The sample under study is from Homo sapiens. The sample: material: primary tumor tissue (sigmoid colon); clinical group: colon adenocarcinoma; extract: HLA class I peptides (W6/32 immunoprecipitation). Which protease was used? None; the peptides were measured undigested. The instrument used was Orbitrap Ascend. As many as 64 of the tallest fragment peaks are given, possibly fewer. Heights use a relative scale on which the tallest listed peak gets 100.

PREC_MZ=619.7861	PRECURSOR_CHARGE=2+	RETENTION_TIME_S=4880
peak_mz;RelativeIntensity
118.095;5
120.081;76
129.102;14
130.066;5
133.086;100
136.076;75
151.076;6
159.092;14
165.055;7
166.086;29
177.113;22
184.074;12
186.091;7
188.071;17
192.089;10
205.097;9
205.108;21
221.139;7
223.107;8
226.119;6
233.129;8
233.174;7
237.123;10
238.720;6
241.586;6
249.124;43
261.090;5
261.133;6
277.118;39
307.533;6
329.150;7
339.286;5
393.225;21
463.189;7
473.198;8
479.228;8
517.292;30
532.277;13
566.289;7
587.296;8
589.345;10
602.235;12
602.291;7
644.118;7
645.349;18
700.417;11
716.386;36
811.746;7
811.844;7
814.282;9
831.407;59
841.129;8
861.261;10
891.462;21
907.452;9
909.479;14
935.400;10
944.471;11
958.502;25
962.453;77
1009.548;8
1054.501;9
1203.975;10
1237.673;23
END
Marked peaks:
* 205.10 = y1
* 517.29 = y4
* 645.35 = y5
* 716.39 = y6
* 831.41 = y7
* 962.45 = y8
* 277.12 = b2
* 935.40 = b8
* 249.12 = a2
* 120.08 = immonium F
* 159.09 = immonium W
Proposed sequence: FEMDAQGRVW [99%]
Formula: C55H79N15O16S | Theoretical neutral mass: 1237.5550 Da | Mass error: +2.1 ppm | Matched intensity: 37% | Bond coverage: 7 of 9 | Source protein: Epidermal growth factor receptor kinase substrate 8-like protein 3 (EPS8L3, Q8TE67) | Protein positions: 55-64 | Species: Homo sapiens | Observed mass: 1237.558 Da | Order not shown by the fragments: F1-E2, G7-R8